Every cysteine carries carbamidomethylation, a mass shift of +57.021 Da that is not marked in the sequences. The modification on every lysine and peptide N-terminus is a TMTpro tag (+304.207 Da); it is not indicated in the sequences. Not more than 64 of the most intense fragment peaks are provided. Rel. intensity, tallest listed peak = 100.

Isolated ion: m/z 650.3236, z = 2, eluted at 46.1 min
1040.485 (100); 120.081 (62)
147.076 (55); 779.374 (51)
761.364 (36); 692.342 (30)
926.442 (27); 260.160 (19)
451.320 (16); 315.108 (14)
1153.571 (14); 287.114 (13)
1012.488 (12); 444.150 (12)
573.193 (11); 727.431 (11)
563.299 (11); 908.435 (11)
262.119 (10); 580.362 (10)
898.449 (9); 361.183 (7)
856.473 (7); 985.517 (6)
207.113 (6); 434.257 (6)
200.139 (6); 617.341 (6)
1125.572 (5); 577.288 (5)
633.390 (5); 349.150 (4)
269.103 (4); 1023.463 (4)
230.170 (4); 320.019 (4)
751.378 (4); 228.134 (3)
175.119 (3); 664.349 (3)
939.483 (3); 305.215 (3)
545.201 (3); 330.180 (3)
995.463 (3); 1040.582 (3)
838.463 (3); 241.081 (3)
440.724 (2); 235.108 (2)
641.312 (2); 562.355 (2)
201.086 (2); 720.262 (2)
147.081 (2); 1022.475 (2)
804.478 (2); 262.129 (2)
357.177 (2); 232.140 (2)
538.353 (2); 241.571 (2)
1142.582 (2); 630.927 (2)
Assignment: EEESFNIQ
Certainty: 99%
Share of listed intensity explained: 73%
Cleavages seen: 7 of 7
Protein match: Chondroitin sulfate proteoglycan 5 (Cspg5, Q71M36)
Species: Mus musculus
Measured neutral mass: 1298.633 Da
Peptide ends: one end was not made by the enzyme
Order not shown by the fragments: none
Identified fragments: 147.076 = y1 +Q | 260.160 = y2 +I | 434.257 = b1 +E | 563.299 = b2 +E | 692.342 = b3 +E | 779.374 = b4 +S | 926.442 = b5 +F | 1040.485 = b6 +N | 1153.571 = b7 +I | 357.177 = y3-NH3 | 761.364 = b4-H2O | 908.435 = b5-H2O | 1022.475 = b6-H2O | 1023.463 = b6-NH3 | 664.349 = a3 | 751.378 = a4 | 898.449 = a5 | 1012.488 = a6 | 1125.572 = a7 | 641.312 = parent-H2O 2+ | 200.139 = NI-CO internal | 207.113 = SF-CO internal | 228.134 = NI internal | 235.108 = SF internal | 262.119 = FN internal | 349.150 = SFN internal | 120.081 = imm. F | 305.215 = intact tag

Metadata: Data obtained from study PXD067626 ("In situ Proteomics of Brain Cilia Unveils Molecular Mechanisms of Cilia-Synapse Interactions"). Sample origin: Mus musculus. The sample: extract: streptavidin-enriched biotinylated proteins; fraction: fraction 1. Protein digestion was performed with trypsin. MS2 fragmentation method: HCD.